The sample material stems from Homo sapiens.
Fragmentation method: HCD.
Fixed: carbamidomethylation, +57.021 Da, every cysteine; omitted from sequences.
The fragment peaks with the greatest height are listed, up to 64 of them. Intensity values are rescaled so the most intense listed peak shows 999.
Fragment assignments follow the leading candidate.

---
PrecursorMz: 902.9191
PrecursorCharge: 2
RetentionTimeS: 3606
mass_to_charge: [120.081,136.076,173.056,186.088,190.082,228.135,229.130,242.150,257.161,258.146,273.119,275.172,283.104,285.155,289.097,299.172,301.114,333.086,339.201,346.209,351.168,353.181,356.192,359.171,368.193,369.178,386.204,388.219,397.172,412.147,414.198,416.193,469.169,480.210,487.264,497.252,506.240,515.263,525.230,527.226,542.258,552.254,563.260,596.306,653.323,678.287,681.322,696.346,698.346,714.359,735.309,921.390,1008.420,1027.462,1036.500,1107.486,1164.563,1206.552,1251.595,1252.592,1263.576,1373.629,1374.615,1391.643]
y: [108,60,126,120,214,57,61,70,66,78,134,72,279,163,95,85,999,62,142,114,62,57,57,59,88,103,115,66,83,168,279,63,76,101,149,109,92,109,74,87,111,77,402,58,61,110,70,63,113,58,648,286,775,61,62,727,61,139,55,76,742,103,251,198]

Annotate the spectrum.
b2 at 173.056 | int. GQ at 186.088 | int. QL at 242.150 | y2-H2O at 257.161 | y2-NH3 at 258.146 | a3 at 273.119 | y2 at 275.172 | b3-H2O at 283.104 | int. QGV at 285.155 | int. GCA at 289.097 | int. GQL at 299.172 | b3 at 301.114 | int. DGC at 333.086 | y3 at 346.209 | a4 at 386.204 | b4-NH3 at 397.172 | b4 at 414.198 | y4 at 506.240 | b5-NH3 at 525.230 | b5 at 542.258 | y5 at 563.260 | y6 at 678.287 | b7-NH3 at 681.322 | b7 at 698.346 | y7 at 735.309 | y8 at 921.390 | y9 at 1008.420 | y10 at 1107.486 | y11 at 1206.552 | y12 at 1263.576 | y13-H2O at 1373.629 | y13-NH3 at 1374.615 | y13 at 1391.643

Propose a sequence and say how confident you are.
1. N[Deamidated]GQLQGVVSWGDGCAQK	95%

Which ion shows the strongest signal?
m/z 301.114 = b3; the first 3 residues (NGQ), charge 1+.

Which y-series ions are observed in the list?
y2, y3, y4, y5, y6, y7, y8, y9, y10, y11, y12 and y13.